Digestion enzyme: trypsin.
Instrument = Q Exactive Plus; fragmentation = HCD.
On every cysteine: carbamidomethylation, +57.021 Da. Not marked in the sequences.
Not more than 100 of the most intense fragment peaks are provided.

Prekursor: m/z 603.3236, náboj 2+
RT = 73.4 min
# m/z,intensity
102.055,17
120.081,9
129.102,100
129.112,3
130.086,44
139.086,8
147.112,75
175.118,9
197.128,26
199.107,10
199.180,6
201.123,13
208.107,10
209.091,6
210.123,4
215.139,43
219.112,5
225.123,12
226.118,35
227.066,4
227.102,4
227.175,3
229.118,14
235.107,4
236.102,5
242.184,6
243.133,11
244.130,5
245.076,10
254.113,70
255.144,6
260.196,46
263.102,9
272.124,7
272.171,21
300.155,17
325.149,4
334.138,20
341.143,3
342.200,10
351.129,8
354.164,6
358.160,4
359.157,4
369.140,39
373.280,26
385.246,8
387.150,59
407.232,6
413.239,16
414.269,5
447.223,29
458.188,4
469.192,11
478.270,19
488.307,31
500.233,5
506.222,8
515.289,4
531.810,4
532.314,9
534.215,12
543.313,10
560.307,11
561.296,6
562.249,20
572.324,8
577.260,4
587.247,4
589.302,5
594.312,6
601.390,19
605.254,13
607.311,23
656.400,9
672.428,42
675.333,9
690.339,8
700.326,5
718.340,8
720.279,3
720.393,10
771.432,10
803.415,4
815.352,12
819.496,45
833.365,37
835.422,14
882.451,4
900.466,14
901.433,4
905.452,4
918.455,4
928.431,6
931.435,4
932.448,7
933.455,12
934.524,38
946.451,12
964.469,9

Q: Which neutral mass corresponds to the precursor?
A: Neutral mass = 2 × (m/z − 1.00728) = 1204.633 Da.

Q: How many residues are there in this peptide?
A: The peptide has 10 residues.

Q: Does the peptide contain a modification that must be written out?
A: Yes, it has formylation on the N-terminus.

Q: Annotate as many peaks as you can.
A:
147.11: y(1) +K
260.20: y(2) +I
373.28: y(3) +I
488.31: y(4) +D
601.39: y(5) +I
672.43: y(6) +A
819.50: y(7) +F
934.52: y(8) +D
531.81: y(9)++ +K
272.12: b(2) +(+27.99)-DK
387.15: b(3) +D
534.22: b(4) +F
605.25: b(5) +A
718.34: b(6) +I
833.37: b(7) +D
946.45: b(8) +I
129.10: y(1)-H2O
130.09: y(1)-NH3
242.18: y(2)-H2O
254.11: b(2)-H2O
369.14: b(3)-H2O
587.25: b(5)-H2O
700.33: b(6)-H2O
815.35: b(7)-H2O
928.43: b(8)-H2O
244.13: a(2)
359.16: a(3)
506.22: a(4)
577.26: a(5)
918.46: a(8)
594.31: precursor-H2O++
199.18: internal-II-CO
201.12: internal-ID-CO
219.11: internal-FA
227.18: internal-II
229.12: internal-ID
235.11: internal-DF-CO
263.10: internal-DF
300.16: internal-AID
334.14: internal-DFA
342.20: internal-IDI
413.24: internal-AIDI
447.22: internal-DFAI
120.08: imm F

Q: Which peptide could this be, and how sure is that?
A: (+27.99)-DKDFAIDIIK (confidence 0.90)

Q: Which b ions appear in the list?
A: b2, b3, b4, b5, b6, b7 and b8.

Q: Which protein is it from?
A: Inorganic pyrophosphatase (PPA1, Q15181), residues 212 to 221.

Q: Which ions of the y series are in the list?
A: y1, y2, y3, y4, y5, y6, y7, y8 and y9.

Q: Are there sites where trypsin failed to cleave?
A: 1, on the C-terminal side of K2.